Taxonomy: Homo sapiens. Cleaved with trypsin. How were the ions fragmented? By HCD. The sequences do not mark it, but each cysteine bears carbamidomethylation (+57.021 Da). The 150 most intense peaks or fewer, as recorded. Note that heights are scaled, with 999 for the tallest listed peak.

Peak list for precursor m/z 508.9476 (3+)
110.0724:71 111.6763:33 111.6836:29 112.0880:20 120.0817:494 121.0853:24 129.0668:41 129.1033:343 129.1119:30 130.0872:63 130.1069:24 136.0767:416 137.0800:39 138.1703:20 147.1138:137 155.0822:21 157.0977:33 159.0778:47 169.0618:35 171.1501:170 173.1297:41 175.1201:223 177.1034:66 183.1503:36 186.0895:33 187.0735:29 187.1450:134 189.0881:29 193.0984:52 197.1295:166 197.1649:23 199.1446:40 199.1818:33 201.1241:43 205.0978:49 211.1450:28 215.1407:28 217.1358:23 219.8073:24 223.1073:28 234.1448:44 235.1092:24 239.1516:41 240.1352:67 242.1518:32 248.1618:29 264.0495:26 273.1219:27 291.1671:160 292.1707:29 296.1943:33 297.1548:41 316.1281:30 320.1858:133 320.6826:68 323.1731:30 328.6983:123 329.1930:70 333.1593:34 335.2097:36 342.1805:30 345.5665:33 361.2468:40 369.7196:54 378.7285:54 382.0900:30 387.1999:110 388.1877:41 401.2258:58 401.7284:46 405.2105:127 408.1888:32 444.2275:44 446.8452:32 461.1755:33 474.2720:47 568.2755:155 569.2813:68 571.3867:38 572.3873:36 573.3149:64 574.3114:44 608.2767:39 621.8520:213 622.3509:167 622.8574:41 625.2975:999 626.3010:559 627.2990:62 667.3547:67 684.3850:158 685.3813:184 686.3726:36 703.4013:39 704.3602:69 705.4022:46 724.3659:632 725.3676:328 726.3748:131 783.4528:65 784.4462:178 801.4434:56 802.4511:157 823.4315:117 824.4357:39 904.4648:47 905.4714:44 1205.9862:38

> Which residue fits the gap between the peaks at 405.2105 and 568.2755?
It works out to 163.0650, which fits tyrosine (Y) (residue mass 163.0633).

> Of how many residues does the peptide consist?
14 residues.

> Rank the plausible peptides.
QKLQGFVVGYNGSK, 0.99

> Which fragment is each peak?
- immonium F, 120.0817
- immonium F iso1, 121.0853
- y1-H2O, 129.1033
- y1-NH3, 130.0872
- y1-H2O iso1, 130.1069
- immonium Y, 136.0767
- immonium Y iso1, 137.0800
- y1, 147.1138
- internal-VG, 157.0977
- internal-VV-CO, 171.1501
- internal-GF-CO, 177.1034
- internal-QG, 186.0895
- internal-VV, 199.1446
- internal-GF, 205.0978
- y2, 234.1448
- b2-H2O, 239.1516
- b2-NH3, 240.1352
- internal-LQ, 242.1518
- y3, 291.1671
- y3 iso1, 292.1707
- internal-QGF, 333.1593
- y4-H2O, 387.1999
- y4-NH3, 388.1877
- y4, 405.2105
- y5, 568.2755
- y5 iso1, 569.2813
- y6, 625.2975
- y6 iso1, 626.3010
- y6 iso2, 627.2990
- b6-H2O, 684.3850
- y7, 724.3659
- y7 iso1, 725.3676
- y7 iso2, 726.3748
- b7-H2O, 783.4528
- b7-NH3, 784.4462
- y8, 823.4315
- y8 iso1, 824.4357

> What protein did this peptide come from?
Intraflagellar transport protein 122 homolog (IFT122, Q9HBG6), residues 588 to 601.

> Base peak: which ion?
At m/z 625.2975: y6, corresponding to the last 6 residues (GYNGSK), charge 1+.

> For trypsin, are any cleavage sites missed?
Cleavage did not occur after K2; the total is 1.